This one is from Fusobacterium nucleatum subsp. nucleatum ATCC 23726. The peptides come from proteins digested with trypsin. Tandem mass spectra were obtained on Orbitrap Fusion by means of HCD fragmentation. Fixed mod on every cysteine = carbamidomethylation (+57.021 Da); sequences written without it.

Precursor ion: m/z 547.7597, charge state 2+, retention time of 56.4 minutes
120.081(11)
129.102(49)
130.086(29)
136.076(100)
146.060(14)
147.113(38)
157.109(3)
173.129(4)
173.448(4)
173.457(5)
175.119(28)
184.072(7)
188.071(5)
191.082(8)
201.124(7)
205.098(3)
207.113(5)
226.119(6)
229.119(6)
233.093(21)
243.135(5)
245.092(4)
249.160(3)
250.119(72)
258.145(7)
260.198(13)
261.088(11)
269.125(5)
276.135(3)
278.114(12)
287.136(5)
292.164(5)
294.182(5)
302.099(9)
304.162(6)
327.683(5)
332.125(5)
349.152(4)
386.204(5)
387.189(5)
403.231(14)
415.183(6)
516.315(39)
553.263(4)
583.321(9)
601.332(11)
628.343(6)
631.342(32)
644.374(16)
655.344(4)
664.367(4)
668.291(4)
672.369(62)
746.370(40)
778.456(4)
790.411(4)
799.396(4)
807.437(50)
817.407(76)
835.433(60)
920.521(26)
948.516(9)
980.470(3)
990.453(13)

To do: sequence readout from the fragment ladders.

For the precursor at m/z 547.7597 in charge state 2+, the neutral mass is 1093.505 Da.

y ions in order from the C-terminus, measured from water plus a proton (19.018):
y1 175.119: +156.101 = R
y2 304.162: +129.043 = E
y3 403.231: +99.069 = V
y4 516.315: +113.084 = L/I
y5 631.342: +115.027 = D
y6 746.370: +115.028 = D
y7 817.407: +71.037 = A
y8 980.470: +163.063 = Y
The gap from the last y ion to the whole peptide (MH+) is 114.04, which corresponds to N

From the N-terminus, the b series, with one proton (1.007) as its origin:
b2 278.114: +277.107 = a gap that could be N + Y
b3 349.152: +71.038 = A

The peptide that matches is NYADDIVER, with a calculated mass of 1093.504 Da. The masses do not tell L from I, so that choice is not read from the ladders.

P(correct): 99%
Explained peaks:
136.076,imm. Y
817.407,y7+
250.119,a2+
746.370,y6+
516.315,y4+
631.342,y5+
175.119,y1+
403.231,y3+
278.114,b2+
261.088,b2-NH3+
302.099,ADD internal
201.124,DI-CO internal
415.183,ADDI internal
304.162,y2+
229.119,DI internal
386.204,y3-NH3+
287.136,y2-NH3+
332.125,b3-NH3+
349.152,b3+
799.396,y7-H2O+
980.470,y8+
157.109,y1-H2O+
Probable co-eluting peptide: RETLTAYIK (2+, m/z 547.81): y1+ 147.113, y2+ 260.198, b5+ 601.332, b6+ 672.369, b7+ 835.433, b8+ 948.516